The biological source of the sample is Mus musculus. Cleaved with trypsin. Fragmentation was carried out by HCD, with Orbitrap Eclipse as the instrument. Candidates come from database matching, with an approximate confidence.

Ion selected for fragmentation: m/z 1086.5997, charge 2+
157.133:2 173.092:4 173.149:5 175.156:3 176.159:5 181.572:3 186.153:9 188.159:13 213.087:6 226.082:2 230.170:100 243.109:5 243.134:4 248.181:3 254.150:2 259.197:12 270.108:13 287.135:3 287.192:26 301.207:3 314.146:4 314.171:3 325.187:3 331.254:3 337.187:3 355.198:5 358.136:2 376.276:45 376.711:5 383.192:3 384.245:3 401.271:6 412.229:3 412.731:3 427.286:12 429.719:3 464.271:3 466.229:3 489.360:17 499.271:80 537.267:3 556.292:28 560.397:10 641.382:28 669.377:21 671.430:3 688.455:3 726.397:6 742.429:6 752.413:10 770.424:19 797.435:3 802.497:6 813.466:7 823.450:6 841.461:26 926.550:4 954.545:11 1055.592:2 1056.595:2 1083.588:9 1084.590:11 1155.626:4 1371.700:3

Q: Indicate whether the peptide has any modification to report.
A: Yes. Reportable: a TMT 6/10/11-plex tag on the N-terminus and a TMT 6/10/11-plex tag on K17.

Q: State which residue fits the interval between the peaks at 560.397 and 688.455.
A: The peaks are 128.058 apart, matching glutamine (Q) with residue mass 128.059.

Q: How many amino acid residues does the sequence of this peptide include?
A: A total of 17 residues.

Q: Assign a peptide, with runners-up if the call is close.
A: [TMT6plex]-GPDGLTALEATDNQAIK[TMT6plex]
Certainty: 99%

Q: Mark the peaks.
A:
int(TA)	173.09
int(PD)	213.09
whole tag	230.17
int(NQ)	243.11
int(LE)	243.13
a1	259.20
int(PDG)	270.11
b1	287.19
int(NQA)	314.15
int(ALE)	314.17
int(DNQ)	358.14
y1	376.28
int(PDGL)	383.19
b2	384.25
y2	489.36
b3	499.27
b4	556.29
y3	560.40
a5	641.38
b5	669.38
y4-NH3	671.43
y4	688.46
a6	742.43
y12++	752.41
b6	770.42
y5	802.50
a7	813.47
b7-H2O	823.45
b7	841.46
a8	926.55
b8	954.55
a9	1055.59
a9 isotope	1056.60
b9	1083.59
b9 isotope	1084.59